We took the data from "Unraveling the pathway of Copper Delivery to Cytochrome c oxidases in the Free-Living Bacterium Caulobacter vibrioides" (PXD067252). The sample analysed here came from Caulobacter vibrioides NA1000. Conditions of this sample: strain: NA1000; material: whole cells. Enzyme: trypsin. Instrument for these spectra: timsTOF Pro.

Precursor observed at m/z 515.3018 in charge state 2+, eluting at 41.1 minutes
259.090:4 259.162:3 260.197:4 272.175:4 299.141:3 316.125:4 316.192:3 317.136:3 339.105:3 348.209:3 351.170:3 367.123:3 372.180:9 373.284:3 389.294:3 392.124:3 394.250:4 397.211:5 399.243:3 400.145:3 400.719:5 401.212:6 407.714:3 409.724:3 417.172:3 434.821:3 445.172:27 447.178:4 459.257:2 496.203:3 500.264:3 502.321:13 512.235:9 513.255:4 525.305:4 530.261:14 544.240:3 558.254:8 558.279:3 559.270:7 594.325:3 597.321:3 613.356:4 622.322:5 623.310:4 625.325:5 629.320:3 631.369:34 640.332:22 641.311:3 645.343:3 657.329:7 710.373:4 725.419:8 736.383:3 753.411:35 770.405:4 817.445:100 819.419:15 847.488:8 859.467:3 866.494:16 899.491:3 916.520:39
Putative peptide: IVWEEILK, probability 0.99
Mods: none | Share of listed intensity explained: 49% | Backbone bonds with an ion: 6 of 7 | From protein: Cytochrome p450 (CCNA_00061, A0A0H3C2M5) | Residues: 382-389 | Species: Caulobacter vibrioides | Measured neutral mass: 1028.589 Da | Order not shown by the fragments: L7-K8
Matched peaks:
ion	m/z
y2	260.197
y5^2	316.192
internal EEI	372.180
y3	373.284
b3	399.243
y6-17^2	400.719
internal WEE	445.172
y4	502.321
internal VWEE	544.240
y5-18	613.356
y5	631.369
b5	657.329
b6	770.405
y6	817.445
y7-17	899.491
y7	916.520